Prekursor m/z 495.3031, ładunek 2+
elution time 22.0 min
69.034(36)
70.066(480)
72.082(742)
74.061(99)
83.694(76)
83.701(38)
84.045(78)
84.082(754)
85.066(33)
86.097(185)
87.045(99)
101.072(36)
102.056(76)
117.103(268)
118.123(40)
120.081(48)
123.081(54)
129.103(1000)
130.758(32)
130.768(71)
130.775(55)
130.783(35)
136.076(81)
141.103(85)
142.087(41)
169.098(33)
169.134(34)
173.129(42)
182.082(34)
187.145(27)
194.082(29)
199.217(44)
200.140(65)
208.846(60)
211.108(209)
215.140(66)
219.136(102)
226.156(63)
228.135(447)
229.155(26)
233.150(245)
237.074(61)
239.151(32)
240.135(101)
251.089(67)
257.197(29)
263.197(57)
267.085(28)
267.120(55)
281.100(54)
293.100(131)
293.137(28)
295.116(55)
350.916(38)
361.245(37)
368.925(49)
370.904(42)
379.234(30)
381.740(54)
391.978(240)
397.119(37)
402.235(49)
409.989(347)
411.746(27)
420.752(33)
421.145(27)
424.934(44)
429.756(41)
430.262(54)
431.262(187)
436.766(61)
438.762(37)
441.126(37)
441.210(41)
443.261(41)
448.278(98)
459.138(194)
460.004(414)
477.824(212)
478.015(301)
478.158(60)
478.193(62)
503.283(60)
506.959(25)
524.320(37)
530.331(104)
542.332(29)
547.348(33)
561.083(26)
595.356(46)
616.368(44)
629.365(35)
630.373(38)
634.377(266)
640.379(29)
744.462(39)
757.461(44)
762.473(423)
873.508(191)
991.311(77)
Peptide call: VQKSVSKTL (confident, 99%)
Chemical formula: C43H80N12O14 | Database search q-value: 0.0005 | Neutral mass: 988.592 Da | Order not fixed by the main ion series: V1-Q2
Fragment ions: 72.082 V immonium, 74.061 T immonium, 84.045 Q-17 immonium, 84.082 K-17 immonium, 86.097 L/I immonium, 101.072 Q immonium, 200.140 a2, 211.108 b2-17, 215.140 y2-18, 228.135 b2, 233.150 y2, 361.245 y3, 379.234 b7(2+), 381.740 y7(2+), 402.235 internal-KSVS, 420.752 b8-18(2+), 429.756 b8(2+), 430.262 y4-18, 436.766 y8-18(2+), 443.261 b4, 448.278 y4, 524.320 b5-18, 542.332 b5, 547.348 y5, 616.368 y6-18, 629.365 b6, 634.377 y6, 744.462 y7-18, 757.461 b7, 762.473 y7, 873.508 y8-17

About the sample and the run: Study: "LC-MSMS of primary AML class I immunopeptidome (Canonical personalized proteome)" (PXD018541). The biological source of the sample is Homo sapiens. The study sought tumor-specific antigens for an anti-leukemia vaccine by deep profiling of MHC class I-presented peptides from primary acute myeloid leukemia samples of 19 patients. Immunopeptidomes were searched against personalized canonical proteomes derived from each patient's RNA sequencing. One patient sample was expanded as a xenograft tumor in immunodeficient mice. The sample: material: leukemic blasts; clinical group: acute myeloid leukemia; extract: MHC class I peptides. Enzyme: none (no digestion step). Acquisition was done on Q Exactive HF.